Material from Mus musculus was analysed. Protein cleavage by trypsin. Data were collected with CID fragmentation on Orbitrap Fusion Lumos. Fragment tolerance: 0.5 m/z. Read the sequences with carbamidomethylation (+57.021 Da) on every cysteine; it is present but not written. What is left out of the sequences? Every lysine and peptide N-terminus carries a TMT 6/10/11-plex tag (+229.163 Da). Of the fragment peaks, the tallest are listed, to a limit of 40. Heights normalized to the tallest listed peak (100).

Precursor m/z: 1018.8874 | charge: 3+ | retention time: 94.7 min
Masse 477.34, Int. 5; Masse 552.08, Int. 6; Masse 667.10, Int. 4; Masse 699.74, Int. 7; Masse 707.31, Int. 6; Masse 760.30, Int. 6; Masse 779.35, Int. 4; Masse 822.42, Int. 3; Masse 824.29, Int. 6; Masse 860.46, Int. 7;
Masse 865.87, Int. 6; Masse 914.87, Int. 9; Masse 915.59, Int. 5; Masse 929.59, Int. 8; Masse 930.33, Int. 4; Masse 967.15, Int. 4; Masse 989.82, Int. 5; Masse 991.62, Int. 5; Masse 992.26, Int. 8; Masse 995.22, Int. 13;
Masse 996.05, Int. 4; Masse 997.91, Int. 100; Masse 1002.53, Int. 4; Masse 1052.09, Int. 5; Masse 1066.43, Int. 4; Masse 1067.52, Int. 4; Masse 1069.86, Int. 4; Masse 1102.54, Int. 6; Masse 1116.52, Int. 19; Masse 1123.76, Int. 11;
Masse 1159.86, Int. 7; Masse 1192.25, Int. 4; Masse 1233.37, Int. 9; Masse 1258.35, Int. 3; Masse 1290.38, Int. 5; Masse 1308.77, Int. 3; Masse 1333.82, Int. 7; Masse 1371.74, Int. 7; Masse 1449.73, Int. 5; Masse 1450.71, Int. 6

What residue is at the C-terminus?
Lysine (K)

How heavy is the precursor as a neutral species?
3053.640 Da, found by subtracting 1.00728 from the m/z and multiplying the difference by 3.

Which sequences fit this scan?
CNLAGKPVVCATQMLESM(+15.99)ITK
Confidence in the match: confident, 98%

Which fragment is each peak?
y5 824.29 | y7 1066.43 | b6 1102.54 | b10++ 779.35 | b13++ 929.59 | b14++ 995.22 | b16++ 1116.52 | b18++ 1233.37

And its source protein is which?
Pyruvate kinase PKLR (Pklr, P53657), residues 360 to 380.

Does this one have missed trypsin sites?
The peptide contains none.

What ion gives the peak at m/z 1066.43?
The peak at m/z 1066.43 is y7: the last 7 residues (LESMITK), charge 1+.

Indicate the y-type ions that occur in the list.
y5 and y7.